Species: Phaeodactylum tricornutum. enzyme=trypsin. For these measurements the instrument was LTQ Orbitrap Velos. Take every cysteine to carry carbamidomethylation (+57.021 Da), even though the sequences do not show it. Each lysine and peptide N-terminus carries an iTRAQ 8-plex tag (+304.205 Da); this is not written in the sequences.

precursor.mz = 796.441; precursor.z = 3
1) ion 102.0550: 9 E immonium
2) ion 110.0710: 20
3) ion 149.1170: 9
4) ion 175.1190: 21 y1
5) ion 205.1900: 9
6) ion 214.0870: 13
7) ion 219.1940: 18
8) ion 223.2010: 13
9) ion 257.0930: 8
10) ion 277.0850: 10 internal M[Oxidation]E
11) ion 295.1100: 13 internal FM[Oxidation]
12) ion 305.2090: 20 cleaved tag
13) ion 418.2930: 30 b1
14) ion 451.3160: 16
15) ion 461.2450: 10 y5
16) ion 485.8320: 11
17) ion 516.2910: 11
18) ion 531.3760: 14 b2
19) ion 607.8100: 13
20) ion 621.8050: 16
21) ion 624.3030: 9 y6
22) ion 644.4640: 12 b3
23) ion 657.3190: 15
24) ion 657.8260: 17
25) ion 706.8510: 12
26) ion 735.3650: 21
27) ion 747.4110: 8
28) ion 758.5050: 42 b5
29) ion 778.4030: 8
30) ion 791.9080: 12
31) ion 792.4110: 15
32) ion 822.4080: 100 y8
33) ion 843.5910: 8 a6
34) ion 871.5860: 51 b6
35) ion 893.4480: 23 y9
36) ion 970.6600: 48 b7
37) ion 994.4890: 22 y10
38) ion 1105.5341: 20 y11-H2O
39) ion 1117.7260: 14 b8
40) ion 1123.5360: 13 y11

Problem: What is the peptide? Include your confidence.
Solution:
1. LLLGGIVFM[Oxidation]ETAPTYGAASR, almost certain, 99%